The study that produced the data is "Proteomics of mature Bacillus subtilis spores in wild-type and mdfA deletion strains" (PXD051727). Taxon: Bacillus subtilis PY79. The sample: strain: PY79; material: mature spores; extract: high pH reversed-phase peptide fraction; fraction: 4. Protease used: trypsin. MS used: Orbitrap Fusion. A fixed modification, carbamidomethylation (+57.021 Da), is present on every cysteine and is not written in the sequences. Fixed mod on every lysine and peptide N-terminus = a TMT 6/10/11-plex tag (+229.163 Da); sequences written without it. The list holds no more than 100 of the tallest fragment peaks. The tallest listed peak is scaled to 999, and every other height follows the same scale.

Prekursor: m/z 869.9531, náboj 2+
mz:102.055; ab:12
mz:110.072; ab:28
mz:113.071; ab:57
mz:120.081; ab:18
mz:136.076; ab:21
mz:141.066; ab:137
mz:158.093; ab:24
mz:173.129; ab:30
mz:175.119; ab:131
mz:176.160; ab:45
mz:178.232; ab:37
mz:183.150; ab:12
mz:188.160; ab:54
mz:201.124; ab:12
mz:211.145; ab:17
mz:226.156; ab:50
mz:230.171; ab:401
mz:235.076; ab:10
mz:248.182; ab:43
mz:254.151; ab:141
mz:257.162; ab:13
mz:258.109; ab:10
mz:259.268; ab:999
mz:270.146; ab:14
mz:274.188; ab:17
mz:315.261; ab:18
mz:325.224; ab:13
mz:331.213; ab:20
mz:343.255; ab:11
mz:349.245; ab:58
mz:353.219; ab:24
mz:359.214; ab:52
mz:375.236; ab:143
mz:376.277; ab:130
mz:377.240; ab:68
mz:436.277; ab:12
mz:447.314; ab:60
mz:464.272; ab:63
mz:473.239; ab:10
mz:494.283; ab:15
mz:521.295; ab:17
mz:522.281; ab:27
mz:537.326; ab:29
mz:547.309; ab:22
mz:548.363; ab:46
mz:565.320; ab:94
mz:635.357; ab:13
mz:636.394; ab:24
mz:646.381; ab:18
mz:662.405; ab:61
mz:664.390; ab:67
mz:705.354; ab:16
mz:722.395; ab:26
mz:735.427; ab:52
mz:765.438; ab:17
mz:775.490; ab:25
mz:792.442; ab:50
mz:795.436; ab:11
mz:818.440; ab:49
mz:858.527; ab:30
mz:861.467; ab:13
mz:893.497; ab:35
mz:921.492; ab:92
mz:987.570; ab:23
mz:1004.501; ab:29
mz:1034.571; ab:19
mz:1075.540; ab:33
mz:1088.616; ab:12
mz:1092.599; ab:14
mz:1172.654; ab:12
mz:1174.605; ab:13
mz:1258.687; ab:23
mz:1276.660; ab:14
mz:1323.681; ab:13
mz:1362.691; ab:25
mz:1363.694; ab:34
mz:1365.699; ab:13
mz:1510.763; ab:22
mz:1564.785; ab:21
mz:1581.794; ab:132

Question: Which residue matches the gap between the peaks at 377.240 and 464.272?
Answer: Spacing 87.032 -> serine (S), residue mass 87.032.

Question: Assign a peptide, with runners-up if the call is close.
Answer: FSTVAGELGSADTVR (confidence 0.90)

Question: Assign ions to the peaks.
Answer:
102.055	imm. E
120.081	imm. F
158.093	y1-NH3
175.119	y1
230.171	whole tag
257.162	y2-NH3
258.109	int(AGE)
274.188	y2
349.245	a1
375.236	y3
377.240	b1
436.277	a2
464.272	b2
473.239	y4-NH3
537.326	a3
547.309	b3-H2O
565.320	b3
636.394	a4
646.381	b4-H2O
664.390	b4
705.354	y7
735.427	b5
792.442	b6
818.440	y8
893.497	a7
921.492	b7
1004.501	y10
1034.571	b8
1075.540	y11
1174.605	y12
1362.691	y14
1363.694	y14 isotope

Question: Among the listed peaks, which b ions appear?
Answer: b1, b2, b3, b4, b5, b6, b7 and b8.

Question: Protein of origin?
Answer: Vegetative catalase (katA, P26901), residues 92 to 106.